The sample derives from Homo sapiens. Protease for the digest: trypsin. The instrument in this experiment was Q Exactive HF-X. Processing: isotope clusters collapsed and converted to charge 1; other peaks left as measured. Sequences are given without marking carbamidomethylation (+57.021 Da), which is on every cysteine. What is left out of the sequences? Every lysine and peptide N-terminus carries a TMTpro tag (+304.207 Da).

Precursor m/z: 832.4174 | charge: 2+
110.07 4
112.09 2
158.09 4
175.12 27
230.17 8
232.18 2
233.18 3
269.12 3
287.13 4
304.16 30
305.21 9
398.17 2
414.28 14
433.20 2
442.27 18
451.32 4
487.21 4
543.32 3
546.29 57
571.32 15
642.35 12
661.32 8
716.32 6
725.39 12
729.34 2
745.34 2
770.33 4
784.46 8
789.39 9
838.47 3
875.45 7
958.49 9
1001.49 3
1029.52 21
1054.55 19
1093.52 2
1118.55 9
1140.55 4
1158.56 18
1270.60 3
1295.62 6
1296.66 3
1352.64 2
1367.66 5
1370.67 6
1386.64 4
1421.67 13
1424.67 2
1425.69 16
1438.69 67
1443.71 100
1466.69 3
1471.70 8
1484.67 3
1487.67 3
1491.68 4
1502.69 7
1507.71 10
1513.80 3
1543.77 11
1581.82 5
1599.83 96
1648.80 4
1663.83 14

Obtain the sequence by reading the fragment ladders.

A neutral mass of 1662.820 Da follows from the precursor at m/z 832.4174 with charge 2+.

y ions: C-terminus first, starting mass water plus a proton (19.018):
y1 175.12: +156.10 = R
y2 304.16: +129.04 = E
y3 433.20: +129.04 = E
y4 546.29: +113.09 = L/I
y5 661.32: +115.03 = D
y7 875.45: +214.13 = perhaps L/I + T (order unknown)
y9 1093.52: +218.07 = perhaps A + M(+15.99), or M + S (order unknown)
Going from the last y ion to the whole peptide (MH+): 570.31 = perhaps E + H, after taking off the terminal +304.21 (order unknown)

b series, N-terminal residue first, counted from a proton (1.007):
b1 442.27: +441.26 = H with the terminal +304.21
b2 571.32: +129.05 = E
b3 642.35: +71.03 = A
b4 789.39: +147.04 = M(+15.99)
b 1118.55: +329.16 = a gap that this step does not resolve

Combined: HEAM[Oxidation][214.13]DLEER. These steps give only the mass of each gap. Leu and Ile weigh the same, so both are written L.

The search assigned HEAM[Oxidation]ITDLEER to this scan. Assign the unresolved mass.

214.13 = IT (calculated 214.132)
Its calculated mass is 1662.821 Da, and the precursor gives 1662.820.

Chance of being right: 0.99
Assigned peaks: 110.07 [immonium H], 112.09 [immonium R-NH3], 158.09 [y1-NH3], 175.12 [y1], 287.13 [y2-NH3], 304.16 [y2], 305.21 [tag ion], 414.28 [a1], 433.20 [y3], 442.27 [b1], 543.32 [a2], 546.29 [y4], 571.32 [b2], 642.35 [b3], 661.32 [y5], 725.39 [b4-CH4SO], 745.34 [y6-NH3], 789.39 [b4], 838.47 [b5-CH4SO], 875.45 [y7], 958.49 [y8-CH4SO], 1029.52 [y9-CH4SO], 1054.55 [b7-CH4SO], 1093.52 [y9], 1118.55 [b7], 1158.56 [y10-CH4SO], 1471.70 [b10-H2O], 1663.83 [precursor]